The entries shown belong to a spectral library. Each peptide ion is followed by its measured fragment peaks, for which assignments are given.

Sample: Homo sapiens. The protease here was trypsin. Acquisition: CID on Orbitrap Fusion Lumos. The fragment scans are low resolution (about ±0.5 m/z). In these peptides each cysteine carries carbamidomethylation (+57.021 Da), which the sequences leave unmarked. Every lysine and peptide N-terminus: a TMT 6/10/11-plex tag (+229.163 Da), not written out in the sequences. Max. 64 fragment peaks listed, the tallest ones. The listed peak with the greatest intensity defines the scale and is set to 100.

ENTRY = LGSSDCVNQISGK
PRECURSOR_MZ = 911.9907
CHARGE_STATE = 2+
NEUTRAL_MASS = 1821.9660
mass/charge;Abundance;label
376.3;10;y1
433.4;5;y2
447.4;5;
520.4;24;y3
576.5;7;
623.5;9;
633.5;8;y4
687.1;5;
689.4;41;b5
690.4;14;b5 isotope
693.1;14;
698.9;95;
715.9;7;
737.3;8;
761.5;9;y5
787.5;9;
791.7;13;
829.1;9;
834.8;12;
838.3;9;
840.7;35;
849.0;14;
857.7;15;
858.7;10;
863.0;9;
865.3;6;
866.3;100;
867.2;6;
868.0;6;
875.7;18;y6
879.2;15;
880.1;33;
888.8;6;
894.1;13;
895.2;5;
903.4;24;parent-H2O++
934.6;21;
948.7;7;b7
974.8;5;y7
975.4;5;
999.3;7;
1003.4;8;
1004.3;7;
1022.8;14;
1047.9;65;
1062.6;10;b8
1105.0;9;
1105.6;15;
1134.7;47;y8
1144.3;10;
1187.0;9;
1190.6;19;b9
1244.0;12;
1249.8;6;y9
1288.4;6;
1303.7;25;b10
1304.6;6;b10 isotope
1390.7;6;b11
1480.8;15;y12
1593.8;7;
1664.9;11;
1665.9;14;
1667.9;7;
1668.9;9;
//
Posterior probability: 99%

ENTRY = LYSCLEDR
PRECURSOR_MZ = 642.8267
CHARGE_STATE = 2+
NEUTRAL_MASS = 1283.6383
mass/charge;Abundance;label
230.2;15;
273.2;6;y2-NH3
290.2;35;y2
315.3;9;a1
343.3;22;b1
376.3;8;
384.2;4;
400.3;7;
402.3;3;y3-NH3
465.5;3;
466.5;8;
478.4;4;a2
489.4;4;
498.4;5;
506.4;16;b2
524.4;4;
532.3;4;y4
588.5;4;
593.4;11;b3
597.4;19;
602.4;4;
606.4;7;
607.4;8;
609.9;6;
610.9;16;
618.4;3;
620.0;4;
621.3;8;
622.0;9;
625.1;11;
626.4;7;
627.7;9;
630.4;4;
631.1;18;
634.0;46;parent-H2O++
660.9;5;
662.3;6;
692.5;5;y5
725.5;5;a4
753.4;19;b4
755.6;4;
763.6;6;
764.4;4;
775.7;4;
779.4;15;y6
812.9;5;
822.1;7;
827.1;4;
838.6;5;a5
866.6;26;b5
931.5;4;
942.5;44;y7
967.6;6;a6
994.8;4;
995.6;100;b6
1055.6;12;
1109.9;6;
1110.6;87;b7
1111.7;3;b7 isotope
1126.6;21;
1127.6;25;
1128.6;15;
1129.6;15;
1130.6;17;
//
Posterior probability: 99%

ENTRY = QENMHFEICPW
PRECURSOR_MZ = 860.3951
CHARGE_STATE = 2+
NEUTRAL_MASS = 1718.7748
mass/charge;Abundance;label
302.2;27;y2
376.4;8;
435.2;5;
444.3;7;y3-H2O
462.2;26;y3
505.4;4;
508.8;6;
550.3;4;
559.3;4;
573.3;38;a3
615.8;8;
621.1;4;
629.9;40;b8++
638.4;10;
642.4;6;
645.5;4;
655.3;5;
664.4;31;
677.4;3;
687.5;4;
695.9;31;
701.4;8;
704.5;5;
710.0;100;b9++
713.0;7;
732.5;13;b4
735.5;19;
742.4;5;
756.5;13;
758.6;10;b10++
767.5;34;
771.1;8;
777.9;7;
803.0;21;
807.1;3;
808.3;3;
816.0;5;
819.8;10;
825.2;4;
828.5;87;
829.6;4;
837.5;6;
838.7;3;
841.4;4;a5
842.5;10;
843.5;4;
851.6;9;
869.6;14;b5
912.6;18;
964.5;4;
988.6;5;
1016.6;19;b6
1043.6;20;
1064.9;4;
1126.6;4;
1142.8;6;
1145.6;25;b7
1258.8;76;b8
1327.7;20;
1344.7;3;y10-H2O
1401.6;4;b9-NH3
1418.7;59;b9
1419.6;4;b9 isotope
1470.8;4;
//
Posterior probability: 99%